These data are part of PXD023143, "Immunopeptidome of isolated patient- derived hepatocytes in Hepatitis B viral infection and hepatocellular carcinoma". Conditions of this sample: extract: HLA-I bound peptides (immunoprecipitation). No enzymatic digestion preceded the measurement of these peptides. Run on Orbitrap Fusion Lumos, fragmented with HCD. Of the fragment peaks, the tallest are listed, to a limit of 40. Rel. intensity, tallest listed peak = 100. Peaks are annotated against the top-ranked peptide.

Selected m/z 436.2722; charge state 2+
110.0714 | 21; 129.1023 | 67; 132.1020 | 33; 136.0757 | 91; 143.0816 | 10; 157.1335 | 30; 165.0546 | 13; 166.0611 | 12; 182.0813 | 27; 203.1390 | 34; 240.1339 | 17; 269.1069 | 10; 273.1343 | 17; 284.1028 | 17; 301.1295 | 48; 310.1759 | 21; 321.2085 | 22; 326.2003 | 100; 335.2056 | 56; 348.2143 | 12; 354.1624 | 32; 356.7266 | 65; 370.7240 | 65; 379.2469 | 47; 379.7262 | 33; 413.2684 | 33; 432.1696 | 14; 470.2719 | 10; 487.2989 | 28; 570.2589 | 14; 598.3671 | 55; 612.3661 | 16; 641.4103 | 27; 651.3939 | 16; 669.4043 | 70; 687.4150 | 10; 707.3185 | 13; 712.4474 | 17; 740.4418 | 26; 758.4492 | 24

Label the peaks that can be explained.
132.1020  y1 +L
203.1390  y2 +A
687.4150  y6
470.2719  b4
598.3671  b5 +K
669.4043  b6 +A
335.2056  b6++
740.4418  b7 +A
370.7240  b7++
651.3939  b6-H2O
326.2003  b6-H2O++
157.1335  a2
641.4103  a6
712.4474  a7

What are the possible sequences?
{"ALREKAAL": "almost certain, 98%"}

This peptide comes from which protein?
GRB10-interacting GYF protein 1 (GIGYF1, O75420), residues 584 to 591.

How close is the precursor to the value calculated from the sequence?
Against the calculated m/z of 436.2716, the error is +1.3 ppm.